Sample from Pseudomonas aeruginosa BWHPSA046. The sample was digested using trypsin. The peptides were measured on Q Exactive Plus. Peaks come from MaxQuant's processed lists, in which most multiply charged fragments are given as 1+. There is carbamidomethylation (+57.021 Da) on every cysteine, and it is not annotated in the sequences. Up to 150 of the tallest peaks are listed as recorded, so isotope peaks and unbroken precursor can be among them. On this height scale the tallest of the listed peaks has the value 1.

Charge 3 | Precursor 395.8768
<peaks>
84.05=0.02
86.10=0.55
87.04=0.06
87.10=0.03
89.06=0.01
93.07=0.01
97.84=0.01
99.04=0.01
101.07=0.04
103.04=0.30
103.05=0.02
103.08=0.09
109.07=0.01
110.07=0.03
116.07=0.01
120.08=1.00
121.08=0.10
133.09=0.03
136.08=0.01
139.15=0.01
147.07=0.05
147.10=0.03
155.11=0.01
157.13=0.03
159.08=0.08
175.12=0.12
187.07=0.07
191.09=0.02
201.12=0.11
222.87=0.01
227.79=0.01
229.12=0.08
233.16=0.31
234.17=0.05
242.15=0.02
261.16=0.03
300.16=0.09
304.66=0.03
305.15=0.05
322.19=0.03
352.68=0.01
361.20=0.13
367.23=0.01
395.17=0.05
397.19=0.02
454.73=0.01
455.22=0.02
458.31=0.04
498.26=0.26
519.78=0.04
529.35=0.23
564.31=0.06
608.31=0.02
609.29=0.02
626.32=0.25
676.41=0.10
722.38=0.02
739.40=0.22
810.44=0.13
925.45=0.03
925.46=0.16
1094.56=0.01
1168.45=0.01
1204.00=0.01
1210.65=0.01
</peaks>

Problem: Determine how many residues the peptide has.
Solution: 9 residues in total.

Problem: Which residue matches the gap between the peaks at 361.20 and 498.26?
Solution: The match is histidine (H): gap 137.06, residue mass 137.06.

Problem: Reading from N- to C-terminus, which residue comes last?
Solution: R (arginine).

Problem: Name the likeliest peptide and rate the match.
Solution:
#1 FLDALQHWR (prob. 99%)

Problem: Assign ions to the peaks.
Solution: 175.12 [y1], 361.20 [y2], 498.26 [y3], 626.32 [y4], 739.40 [y5], 810.44 [y6], 925.46 [y7], 519.78 [y8^2], 261.16 [b2], 609.29 [y4-NH3], 305.15 [y4-NH3^2], 722.38 [y5-NH3], 454.73 [y7-NH3^2], 233.16 [a2], 159.08 [int. DA-CO], 187.07 [int. DA], 201.12 [int. LD-CO], 229.12 [int. LD], 242.15 [int. LQ], 300.16 [int. LDA], 84.05 [immonium Q-NH3], 86.10 [immonium L/I], 101.07 [immonium Q], 110.07 [immonium H], 120.08 [immonium F], 87.10 [immonium L/I 13C], 121.08 [immonium F 13C], 234.17 [a2 13C]

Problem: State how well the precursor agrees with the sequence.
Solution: From the calculated m/z, 395.8770, an error of -0.4 ppm follows.

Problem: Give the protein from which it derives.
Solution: Renalase (ALP65_01795, A0A3M5D789), residues 65 to 73; the same sequence is also encoded elsewhere (other genes: 5).

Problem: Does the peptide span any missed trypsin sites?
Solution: None.